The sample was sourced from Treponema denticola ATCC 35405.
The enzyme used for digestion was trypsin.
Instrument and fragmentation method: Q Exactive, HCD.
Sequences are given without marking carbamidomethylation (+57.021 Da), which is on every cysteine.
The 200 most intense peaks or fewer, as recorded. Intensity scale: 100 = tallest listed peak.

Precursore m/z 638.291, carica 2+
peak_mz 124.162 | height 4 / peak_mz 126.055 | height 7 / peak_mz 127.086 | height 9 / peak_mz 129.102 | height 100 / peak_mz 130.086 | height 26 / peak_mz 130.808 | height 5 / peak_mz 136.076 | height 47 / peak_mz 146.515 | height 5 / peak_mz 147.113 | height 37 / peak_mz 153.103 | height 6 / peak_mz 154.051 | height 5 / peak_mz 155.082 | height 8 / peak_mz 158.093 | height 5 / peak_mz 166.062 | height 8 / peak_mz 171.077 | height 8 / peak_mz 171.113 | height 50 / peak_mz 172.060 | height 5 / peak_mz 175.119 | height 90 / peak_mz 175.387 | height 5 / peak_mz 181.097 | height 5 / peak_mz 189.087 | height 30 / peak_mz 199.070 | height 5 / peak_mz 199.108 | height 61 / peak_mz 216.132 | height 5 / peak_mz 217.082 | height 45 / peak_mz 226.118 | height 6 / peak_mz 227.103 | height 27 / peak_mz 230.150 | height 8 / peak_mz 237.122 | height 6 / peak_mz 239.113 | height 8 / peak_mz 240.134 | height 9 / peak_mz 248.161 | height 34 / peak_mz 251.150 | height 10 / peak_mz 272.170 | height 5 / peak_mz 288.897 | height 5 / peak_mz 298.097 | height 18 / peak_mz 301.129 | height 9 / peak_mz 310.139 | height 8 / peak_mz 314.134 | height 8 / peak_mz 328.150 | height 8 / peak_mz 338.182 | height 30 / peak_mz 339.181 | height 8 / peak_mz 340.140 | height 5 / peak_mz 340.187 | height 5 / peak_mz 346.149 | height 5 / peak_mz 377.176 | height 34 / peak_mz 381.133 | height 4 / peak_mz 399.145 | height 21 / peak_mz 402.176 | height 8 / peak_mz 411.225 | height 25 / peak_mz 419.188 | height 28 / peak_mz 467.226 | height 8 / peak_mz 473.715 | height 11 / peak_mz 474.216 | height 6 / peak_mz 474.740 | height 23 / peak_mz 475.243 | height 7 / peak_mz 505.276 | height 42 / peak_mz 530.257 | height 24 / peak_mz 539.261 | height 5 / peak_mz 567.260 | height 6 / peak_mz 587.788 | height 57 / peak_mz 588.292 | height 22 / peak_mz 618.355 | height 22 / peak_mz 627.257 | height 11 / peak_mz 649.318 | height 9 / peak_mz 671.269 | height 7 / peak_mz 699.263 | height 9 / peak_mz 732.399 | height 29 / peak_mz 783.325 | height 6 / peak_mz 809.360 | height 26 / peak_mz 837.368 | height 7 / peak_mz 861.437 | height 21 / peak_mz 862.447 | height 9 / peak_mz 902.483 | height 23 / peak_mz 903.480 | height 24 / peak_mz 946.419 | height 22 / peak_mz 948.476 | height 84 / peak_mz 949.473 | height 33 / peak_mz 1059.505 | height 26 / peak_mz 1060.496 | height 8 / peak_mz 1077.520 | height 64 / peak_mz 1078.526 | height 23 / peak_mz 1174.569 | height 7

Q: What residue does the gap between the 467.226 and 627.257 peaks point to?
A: They sit 160.031 apart, and that matches cysteine (C) with carbamidomethylation (residue mass 160.031).

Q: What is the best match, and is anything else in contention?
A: SEIHCTHYTK
Match probability: 0.99
Also possible: none

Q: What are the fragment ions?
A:
y1-H2O 129.102
imm. Y 136.076
b2 217.082
y1 147.113
y2 248.161
a2 189.087
y1-NH3 130.086
y8 1059.505
y6 809.360
y3 411.225
y8²⁺ 530.257
y7 946.419
HCT internal 399.145
b5 627.257
y7²⁺ 473.715
y2-H2O 230.150
b4 467.226
b5²⁺ 314.134
THY internal 402.176
y7²⁺+i 474.216
b2-H2O 199.070
HCT-H2O internal 381.133
Probable co-eluting peptide: TPESENIKSDR, charge 2, m/z 638.32; its peaks: y1 175.119, b2 199.108, b3 328.150, y3 377.176, y4 505.276, y5 618.355, y6 732.399, y8 948.476, y9 1077.520, y10 1174.569